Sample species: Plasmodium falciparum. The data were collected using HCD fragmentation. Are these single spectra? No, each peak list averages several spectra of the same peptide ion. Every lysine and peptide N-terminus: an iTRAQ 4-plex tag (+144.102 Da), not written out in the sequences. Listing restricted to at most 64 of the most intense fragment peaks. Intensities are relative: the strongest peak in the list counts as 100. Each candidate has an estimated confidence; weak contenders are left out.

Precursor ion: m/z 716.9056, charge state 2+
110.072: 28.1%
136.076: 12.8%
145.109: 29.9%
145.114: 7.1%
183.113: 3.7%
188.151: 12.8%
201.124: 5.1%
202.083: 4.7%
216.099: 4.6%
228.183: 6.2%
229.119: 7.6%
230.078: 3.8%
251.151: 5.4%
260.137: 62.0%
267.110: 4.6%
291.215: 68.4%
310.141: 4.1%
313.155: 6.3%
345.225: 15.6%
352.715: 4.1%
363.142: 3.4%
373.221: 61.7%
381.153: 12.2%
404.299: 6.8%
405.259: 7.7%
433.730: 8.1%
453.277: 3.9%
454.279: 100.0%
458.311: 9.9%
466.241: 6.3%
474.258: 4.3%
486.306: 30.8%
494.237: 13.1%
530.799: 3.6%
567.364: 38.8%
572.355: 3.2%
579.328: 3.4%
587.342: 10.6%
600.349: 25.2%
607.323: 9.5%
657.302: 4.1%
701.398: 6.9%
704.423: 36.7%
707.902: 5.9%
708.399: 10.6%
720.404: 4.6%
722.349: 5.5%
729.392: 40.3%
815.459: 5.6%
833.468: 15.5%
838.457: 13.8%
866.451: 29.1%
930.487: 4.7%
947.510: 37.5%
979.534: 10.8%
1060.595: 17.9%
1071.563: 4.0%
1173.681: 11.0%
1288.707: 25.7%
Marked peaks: 291.22 y1 +K, 454.28 y2 +Y, 567.36 y3 +I, 704.42 y4 +H, 352.72 y4 2+, 833.47 y5 +E, 947.51 y6 +N, 474.26 y6 2+, 1060.60 y7 +I, 530.80 y7 2+, 1173.68 y8 +I, 587.34 y8 2+, 260.14 b1 +D, 373.22 b2 +I, 486.31 b3 +I, 600.35 b4 +N, 729.39 b5 +E, 866.45 b6 +H, 433.73 b6 2+, 979.53 b7 +I, 815.46 y5-H2O, 930.49 y6-NH3, 345.23 a2, 458.31 a3, 572.36 a4, 701.40 a5, 838.46 a6, 707.90 p-H2O 2+, 708.40 p-NH3 2+, 251.15 int(HI), 267.11 int(EH), 363.14 int(NEH-H2O), 381.15 int(NEH), 494.24 int(INEH), 110.07 imm H, 136.08 imm Y, 145.11 whole tag
Suggested sequence: DIINEHIYK, 99%
Modified residues: only the fixed ones | Chemical formula: C60[13C]6H105N15[15N]2O18 | Monoisotopic mass: 1431.7965 Da | Share of listed intensity explained: 84%